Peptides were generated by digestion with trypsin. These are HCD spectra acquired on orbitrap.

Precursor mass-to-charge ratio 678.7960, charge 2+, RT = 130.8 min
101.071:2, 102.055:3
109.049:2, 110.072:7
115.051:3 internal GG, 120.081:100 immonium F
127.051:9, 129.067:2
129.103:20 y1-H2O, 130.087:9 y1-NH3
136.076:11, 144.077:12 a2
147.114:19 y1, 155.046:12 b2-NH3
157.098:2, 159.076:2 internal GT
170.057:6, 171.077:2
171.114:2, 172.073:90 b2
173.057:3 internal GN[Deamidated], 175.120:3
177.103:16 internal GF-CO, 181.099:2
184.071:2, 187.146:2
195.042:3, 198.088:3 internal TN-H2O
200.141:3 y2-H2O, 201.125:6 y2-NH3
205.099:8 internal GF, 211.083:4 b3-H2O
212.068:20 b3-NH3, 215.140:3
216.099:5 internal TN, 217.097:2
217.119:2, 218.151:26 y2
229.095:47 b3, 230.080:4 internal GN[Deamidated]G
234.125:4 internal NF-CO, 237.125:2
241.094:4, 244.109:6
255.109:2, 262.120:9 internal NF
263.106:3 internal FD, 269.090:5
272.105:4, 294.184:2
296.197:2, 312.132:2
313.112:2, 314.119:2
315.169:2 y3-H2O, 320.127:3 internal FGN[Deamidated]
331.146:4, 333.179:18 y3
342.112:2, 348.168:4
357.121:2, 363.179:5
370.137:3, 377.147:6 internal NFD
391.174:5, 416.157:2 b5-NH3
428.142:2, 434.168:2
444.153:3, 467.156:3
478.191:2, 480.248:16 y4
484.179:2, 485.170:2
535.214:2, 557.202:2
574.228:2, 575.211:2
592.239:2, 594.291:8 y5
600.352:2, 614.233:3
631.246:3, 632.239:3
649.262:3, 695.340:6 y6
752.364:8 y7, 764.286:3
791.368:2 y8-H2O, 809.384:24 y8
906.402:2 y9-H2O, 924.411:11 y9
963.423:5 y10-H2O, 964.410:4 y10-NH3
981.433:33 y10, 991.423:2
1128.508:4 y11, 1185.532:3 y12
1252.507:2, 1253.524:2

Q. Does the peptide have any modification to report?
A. Yes, the peptide is modified: deamidation on N6.

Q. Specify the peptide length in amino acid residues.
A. 14 residues in total.

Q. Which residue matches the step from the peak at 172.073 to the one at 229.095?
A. The peaks are 57.022 apart, matching glycine (G) with residue mass 57.021.

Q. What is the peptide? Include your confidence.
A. {"NGGFGN[Deamidated]GGTNFDAK": "99%"}

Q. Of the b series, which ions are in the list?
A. b2 and b3.